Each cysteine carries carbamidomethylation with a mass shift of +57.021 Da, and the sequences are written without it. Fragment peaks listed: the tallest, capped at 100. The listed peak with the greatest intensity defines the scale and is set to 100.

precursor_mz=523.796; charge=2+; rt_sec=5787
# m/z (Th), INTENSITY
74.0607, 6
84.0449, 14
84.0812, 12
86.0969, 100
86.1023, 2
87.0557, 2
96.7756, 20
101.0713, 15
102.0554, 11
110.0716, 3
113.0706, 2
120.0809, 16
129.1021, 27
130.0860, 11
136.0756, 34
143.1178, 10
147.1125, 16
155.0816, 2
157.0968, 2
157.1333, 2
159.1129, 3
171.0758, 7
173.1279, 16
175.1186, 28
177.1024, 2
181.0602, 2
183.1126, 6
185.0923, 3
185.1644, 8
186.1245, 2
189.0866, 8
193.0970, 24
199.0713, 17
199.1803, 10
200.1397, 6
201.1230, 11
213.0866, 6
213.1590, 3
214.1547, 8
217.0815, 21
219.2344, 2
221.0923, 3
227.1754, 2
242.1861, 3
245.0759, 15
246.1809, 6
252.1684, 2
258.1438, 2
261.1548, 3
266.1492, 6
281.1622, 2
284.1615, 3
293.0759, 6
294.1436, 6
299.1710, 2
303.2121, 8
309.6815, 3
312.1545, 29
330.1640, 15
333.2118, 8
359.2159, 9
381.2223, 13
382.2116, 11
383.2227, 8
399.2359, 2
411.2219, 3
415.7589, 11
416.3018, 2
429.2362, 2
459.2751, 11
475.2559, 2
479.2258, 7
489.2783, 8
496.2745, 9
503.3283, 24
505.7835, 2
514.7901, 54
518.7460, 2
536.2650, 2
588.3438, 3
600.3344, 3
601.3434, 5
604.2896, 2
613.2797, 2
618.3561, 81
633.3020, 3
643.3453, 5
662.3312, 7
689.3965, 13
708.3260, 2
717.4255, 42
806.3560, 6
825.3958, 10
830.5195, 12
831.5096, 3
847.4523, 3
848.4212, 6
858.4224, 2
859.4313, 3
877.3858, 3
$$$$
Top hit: ESLVDSIKR - high, 99%
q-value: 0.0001
Fragment matches: [(175.1186, "y1"), (303.2121, "y2"), (416.3018, "y3"), (503.3283, "y4"), (252.1684, "y4++"), (618.3561, "y5"), (309.6815, "y5++"), (717.4255, "y6"), (359.2159, "y6++"), (830.5195, "y7"), (415.7589, "y7++"), (459.2751, "y8++"), (217.0815, "b2"), (330.1640, "b3"), (429.2362, "b4"), (199.0713, "b2-H2O"), (312.1545, "b3-H2O"), (411.2219, "b4-H2O"), (613.2797, "b6-H2O"), (102.0554, "a1"), (189.0866, "a2"), (514.7901, "p-H2O++"), (173.1279, "internal-SL-CO"), (183.1126, "internal-SL-H2O"), (185.1644, "internal-LV-CO"), (201.1230, "internal-SL"), (213.1590, "internal-LV"), (242.1861, "internal-IK"), (84.0449, "imm(E-H2O)"), (84.0812, "imm(K-NH3)"), (86.0969, "imm(L/I)")]

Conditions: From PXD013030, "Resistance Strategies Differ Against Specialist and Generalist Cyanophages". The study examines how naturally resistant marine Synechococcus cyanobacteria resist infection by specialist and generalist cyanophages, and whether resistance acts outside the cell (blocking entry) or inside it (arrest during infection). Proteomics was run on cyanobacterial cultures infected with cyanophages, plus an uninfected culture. Sample conditions: organism: Synechococcus; treatment: cyanophage infection. Proteolysis was carried out with trypsin. Which instrument and fragmentation? Q Exactive and HCD.